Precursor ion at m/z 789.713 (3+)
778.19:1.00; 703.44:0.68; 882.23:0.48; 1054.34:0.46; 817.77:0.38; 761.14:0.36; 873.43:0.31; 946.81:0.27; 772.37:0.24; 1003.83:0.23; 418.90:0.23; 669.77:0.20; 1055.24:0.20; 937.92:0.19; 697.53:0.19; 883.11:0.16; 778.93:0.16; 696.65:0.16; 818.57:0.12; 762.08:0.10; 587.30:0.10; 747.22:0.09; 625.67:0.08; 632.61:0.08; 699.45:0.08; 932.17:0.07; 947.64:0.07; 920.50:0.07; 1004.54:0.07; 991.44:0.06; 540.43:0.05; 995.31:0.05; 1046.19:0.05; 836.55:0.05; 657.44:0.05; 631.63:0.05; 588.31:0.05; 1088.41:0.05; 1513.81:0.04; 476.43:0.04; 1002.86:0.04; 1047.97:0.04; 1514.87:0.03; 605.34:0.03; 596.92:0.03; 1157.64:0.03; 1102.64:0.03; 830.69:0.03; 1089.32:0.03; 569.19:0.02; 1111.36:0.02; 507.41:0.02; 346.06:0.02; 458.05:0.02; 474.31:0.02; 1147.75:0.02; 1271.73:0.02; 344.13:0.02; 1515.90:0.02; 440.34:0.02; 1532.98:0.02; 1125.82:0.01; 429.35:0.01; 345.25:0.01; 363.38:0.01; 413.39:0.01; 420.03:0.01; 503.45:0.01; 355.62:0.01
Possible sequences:
  EMTNEEIEQAIKDFGEATRR: near certain, 99%
Modified residues: none
Explained intensity: 56%
Backbone bonds with an ion: 10 of 19
Measured neutral mass: 2366.117 Da
Residues the ladder does not order: E1-M2, Q9-A10, K12-D13, F14-R20
Ions assigned: 836.55 [y7+]; 418.90 [y7++]; 540.43 [y9++]; 596.92 [y10++]; 696.65 [y12++]; 761.14 [y13++]; 817.77 [y14++]; 882.23 [y15++]; 946.81 [y16++]; 631.63 [y16+++]; 1003.83 [y17++]; 669.77 [y17+++]; 1054.34 [y18++]; 703.44 [y18+++]; 605.34 [b5+]; 587.30 [b5-H2O+]; 1513.81 [b13-H2O+]; 625.67 [y16-H2O+++ or y16-NH3+++]; 873.43 [y15-H2O++ or y15-NH3++]; 937.92 [y16-NH3++ or y16-H2O++]; 588.31 [b5-H2O+ M+1]; 1514.87 [b13-H2O+ M+1]

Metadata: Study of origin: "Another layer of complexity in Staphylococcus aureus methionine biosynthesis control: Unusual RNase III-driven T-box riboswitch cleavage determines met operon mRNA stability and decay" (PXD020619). Taxonomy: Staphylococcus aureus subsp. aureus str. Newman. Conditions of this sample: strain: Newman; material: cells; medium: chemically defined medium without methionine; treatment: methionine addition after methionine deprivation; dose: 10 mM methionine. Protein digestion was performed with trypsin. The fragment scans are low resolution (about ±0.5 m/z).